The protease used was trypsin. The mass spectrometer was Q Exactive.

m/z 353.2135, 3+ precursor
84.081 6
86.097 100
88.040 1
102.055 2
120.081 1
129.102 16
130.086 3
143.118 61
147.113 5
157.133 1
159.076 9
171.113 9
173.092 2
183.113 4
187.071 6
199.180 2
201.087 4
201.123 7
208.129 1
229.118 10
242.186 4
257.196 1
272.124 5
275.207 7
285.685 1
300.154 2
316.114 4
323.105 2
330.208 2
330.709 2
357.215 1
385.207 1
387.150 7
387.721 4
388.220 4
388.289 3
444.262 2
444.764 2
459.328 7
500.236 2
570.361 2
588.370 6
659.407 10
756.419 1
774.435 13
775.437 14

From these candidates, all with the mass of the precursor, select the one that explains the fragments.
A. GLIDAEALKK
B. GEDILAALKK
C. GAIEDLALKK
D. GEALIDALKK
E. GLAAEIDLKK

GLIDAEALKK, listed as A.

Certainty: 0.99
Fragment ions: 84.081 (imm K-NH3); 86.097 (imm L/I); 88.040 (imm D); 102.055 (imm E); 129.102 (y1-H2O); 130.086 (y1-NH3); 143.118 (a2); 147.113 (y1); 159.076 (DA-CO internal); 171.113 (b2); 173.092 (AE-CO internal); 187.071 (DA internal); 201.087 (AE internal); 201.123 (ID-CO internal); 229.118 (ID internal); 242.186 (LK internal); 257.196 (y2-H2O); 272.124 (AEA internal); 275.207 (y2); 285.685 (y5-H2O^2); 300.154 (IDA internal); 316.114 (DAE internal); 330.208 (y6^2); 385.207 (AEAL internal); 387.150 (DAEA internal); 387.721 (y7^2); 388.289 (y3); 444.262 (y8^2); 459.328 (y4); 570.361 (y5-H2O); 588.370 (y5); 659.407 (y6); 756.419 (y7-H2O); 774.435 (y7)